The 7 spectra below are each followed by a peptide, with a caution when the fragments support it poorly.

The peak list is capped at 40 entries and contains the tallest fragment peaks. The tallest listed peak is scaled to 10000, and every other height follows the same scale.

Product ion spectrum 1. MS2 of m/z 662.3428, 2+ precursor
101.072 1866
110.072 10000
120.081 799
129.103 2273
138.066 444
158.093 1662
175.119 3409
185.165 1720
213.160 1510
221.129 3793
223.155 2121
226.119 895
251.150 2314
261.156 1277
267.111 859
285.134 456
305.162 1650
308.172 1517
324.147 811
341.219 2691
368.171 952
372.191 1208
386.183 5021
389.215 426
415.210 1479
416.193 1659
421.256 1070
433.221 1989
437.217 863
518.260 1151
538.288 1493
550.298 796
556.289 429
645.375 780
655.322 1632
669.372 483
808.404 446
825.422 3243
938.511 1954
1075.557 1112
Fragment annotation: 101.072 = imm Q, 110.072 = imm H, 120.081 = imm F, 129.103 = y1-H2O, 221.129 = a2, 223.155 = internal-HL-CO, 251.150 = internal-HL, 261.156 = y2, 267.111 = internal-HE, 285.134 = internal-FH, 308.172 = internal-HLG, 368.171 = b3-H2O, 372.191 = y3-NH3, 386.183 = b3, 389.215 = y3, 421.256 = internal-HLGL, 437.217 = internal-GLHE, 518.260 = y4, 538.288 = y9++, 556.289 = b5, 655.322 = y5, 669.372 = b6, 808.404 = y7-NH3, 825.422 = y7, 938.511 = y8, 1075.557 = y9
Candidate: TFHLGLHEQNK
Est. probability: 0.99

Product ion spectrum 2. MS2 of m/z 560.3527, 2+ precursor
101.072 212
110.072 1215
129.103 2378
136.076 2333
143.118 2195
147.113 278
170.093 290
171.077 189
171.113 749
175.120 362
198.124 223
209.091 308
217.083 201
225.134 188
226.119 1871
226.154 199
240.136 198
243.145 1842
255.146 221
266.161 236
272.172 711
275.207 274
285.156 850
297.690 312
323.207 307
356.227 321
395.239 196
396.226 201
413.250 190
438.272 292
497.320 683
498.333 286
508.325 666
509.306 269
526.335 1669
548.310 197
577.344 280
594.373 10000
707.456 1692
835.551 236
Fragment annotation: 143.118 = a2, 171.113 = b2, 175.120 = y1, 226.154 = internal-PK, 243.145 = internal-NK, 255.146 = y2-NH3, 272.172 = y2, 285.156 = b3, 297.690 = y5++, 323.207 = internal-PPK, 356.227 = internal-INK, 395.239 = b4-H2O, 396.226 = b4-NH3, 413.250 = b4, 497.320 = y4, 508.325 = b5-H2O, 509.306 = b5-NH3, 526.335 = b5, 577.344 = y5-NH3, 594.373 = y5, 707.456 = y6, 835.551 = y7
Candidate: GINKIPPKPR
Est. probability: 0.99

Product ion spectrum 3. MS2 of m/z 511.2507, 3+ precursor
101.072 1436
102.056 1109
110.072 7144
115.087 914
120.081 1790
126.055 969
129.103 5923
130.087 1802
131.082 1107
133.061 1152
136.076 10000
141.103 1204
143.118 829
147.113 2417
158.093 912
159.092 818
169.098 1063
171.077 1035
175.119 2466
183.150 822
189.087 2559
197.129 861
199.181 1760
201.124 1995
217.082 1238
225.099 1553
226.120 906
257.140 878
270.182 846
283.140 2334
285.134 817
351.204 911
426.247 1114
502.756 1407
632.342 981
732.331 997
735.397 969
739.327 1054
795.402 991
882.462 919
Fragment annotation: 101.072 = imm Q, 102.056 = imm E, 110.072 = imm H, 120.081 = imm F, 129.103 = y1-H2O, 130.087 = y1-NH3, 147.113 = y1, 189.087 = a2, 217.082 = b2, 732.331 = y6
Candidate: SEQLDKVGDHFEK
Est. probability: 0.90

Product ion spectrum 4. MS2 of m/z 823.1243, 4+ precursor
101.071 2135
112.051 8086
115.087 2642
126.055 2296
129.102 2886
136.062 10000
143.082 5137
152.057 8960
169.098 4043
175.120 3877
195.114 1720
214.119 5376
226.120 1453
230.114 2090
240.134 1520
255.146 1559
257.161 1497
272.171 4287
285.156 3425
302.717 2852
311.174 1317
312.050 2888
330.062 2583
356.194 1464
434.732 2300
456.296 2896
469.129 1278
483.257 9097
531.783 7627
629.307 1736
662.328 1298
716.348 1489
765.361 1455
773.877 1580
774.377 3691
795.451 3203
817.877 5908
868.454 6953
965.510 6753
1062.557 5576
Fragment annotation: 101.071 = imm Q, 115.087 = a2, 143.082 = b2, 169.098 = internal-PA, 175.120 = y1, 195.114 = internal-PP, 214.119 = b3, 230.114 = internal-TQ, 255.146 = y2-NH3, 257.161 = a4, 272.171 = y2, 285.156 = b4, 356.194 = b5, 434.732 = y8++, 456.296 = y4, 483.257 = y9++, 531.783 = y10++, 716.348 = b8, 868.454 = y8, 965.510 = y9, 1062.557 = y10
Candidate: AAAAATQMSSKPDNS[+79.9663]TATQSGGNPPPAEDLAPR
Est. probability: 0.20
Competing matches: AAAAATQMSS[+79.9663]KPDNSTATQSGGNPPPAEDLAPR, probability 0.15; AAAAATQMS[+79.9663]SKPDNSTATQSGGNPPPAEDLAPR, probability 0.15; AAAAATQMSSKPDNSTATQS[+79.9663]GGNPPPAEDLAPR, probability 0.15

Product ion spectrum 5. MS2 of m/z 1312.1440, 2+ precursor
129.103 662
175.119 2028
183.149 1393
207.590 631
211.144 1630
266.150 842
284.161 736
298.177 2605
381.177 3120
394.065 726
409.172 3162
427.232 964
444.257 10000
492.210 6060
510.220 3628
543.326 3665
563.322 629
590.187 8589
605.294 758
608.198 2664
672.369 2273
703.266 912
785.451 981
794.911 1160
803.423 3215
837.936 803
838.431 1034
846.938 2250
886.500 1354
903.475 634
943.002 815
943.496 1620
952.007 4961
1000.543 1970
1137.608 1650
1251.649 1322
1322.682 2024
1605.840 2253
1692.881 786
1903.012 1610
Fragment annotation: 175.119 = y1, 183.149 = internal-IP-CO, 211.144 = internal-IP, 266.150 = internal-PSV-H2O, 284.161 = internal-PSV, 298.177 = internal-PLS, 394.065 = b3, 409.172 = b4-H3PO4, 427.232 = y4-NH3, 444.257 = y4, 510.220 = b5-H3PO4, 543.326 = y5, 590.187 = b5-H2O, 608.198 = b5, 672.369 = y6, 703.266 = b6-H2O, 785.451 = y7, 794.911 = y15-NH3++, 803.423 = y15++, 837.936 = y16-H2O++, 838.431 = y16-NH3++, 846.938 = y16++, 886.500 = y8, 903.475 = y17++, 943.002 = y18-H2O++, 943.496 = y18-NH3++, 952.007 = y18++, 1000.543 = y9, 1137.608 = y10, 1251.649 = y11, 1322.682 = y12, 1605.840 = y15, 1692.881 = y16, 1903.012 = y18
Candidate: [-17.0265]-QDS[+79.9663]LTIPLSPSVANHNTIEVPATR
Est. probability: 0.95

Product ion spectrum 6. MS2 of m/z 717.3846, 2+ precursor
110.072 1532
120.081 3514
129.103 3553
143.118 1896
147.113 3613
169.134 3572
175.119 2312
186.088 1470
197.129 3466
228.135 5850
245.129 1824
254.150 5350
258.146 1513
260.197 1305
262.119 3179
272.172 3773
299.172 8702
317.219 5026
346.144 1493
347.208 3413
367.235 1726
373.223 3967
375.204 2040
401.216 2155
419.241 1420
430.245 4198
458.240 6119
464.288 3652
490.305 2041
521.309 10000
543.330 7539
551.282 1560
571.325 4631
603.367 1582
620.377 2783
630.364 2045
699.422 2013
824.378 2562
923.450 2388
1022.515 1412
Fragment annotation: 120.081 = imm F, 129.103 = y1-H2O, 147.113 = y1, 228.135 = b2, 258.146 = y2-NH3, 299.172 = b3, 551.282 = y4, 824.378 = y7, 923.450 = y8, 1022.515 = y9
Candidate: LNALVVGTDFEQK
Est. probability: 0.99

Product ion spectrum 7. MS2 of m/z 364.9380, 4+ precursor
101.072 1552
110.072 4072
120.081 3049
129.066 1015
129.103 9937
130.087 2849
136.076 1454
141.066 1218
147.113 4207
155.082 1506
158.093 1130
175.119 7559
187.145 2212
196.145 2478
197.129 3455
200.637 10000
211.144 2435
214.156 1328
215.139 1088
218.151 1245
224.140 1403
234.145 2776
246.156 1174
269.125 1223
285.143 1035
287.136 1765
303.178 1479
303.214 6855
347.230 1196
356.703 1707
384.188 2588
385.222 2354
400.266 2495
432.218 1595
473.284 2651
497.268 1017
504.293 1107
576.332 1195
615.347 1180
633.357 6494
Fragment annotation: 110.072 = imm H, 120.081 = imm F, 158.093 = y1-NH3, 175.119 = y1, 246.156 = y2, 285.143 = y5++, 303.178 = y3, 385.222 = b3, 432.218 = y4
Candidate: LRDFLENHEGAR
Est. probability: 0.99

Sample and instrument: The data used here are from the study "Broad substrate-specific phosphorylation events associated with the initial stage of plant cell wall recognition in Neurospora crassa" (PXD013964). The sample analysed here came from Neurospora crassa. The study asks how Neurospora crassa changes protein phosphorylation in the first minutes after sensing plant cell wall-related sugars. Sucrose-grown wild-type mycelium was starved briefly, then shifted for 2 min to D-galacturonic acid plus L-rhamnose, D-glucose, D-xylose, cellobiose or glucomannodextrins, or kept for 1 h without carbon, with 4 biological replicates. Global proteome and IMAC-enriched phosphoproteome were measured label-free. The protein sample was treated with trypsin for digestion. Acquisition instrument: Q Exactive.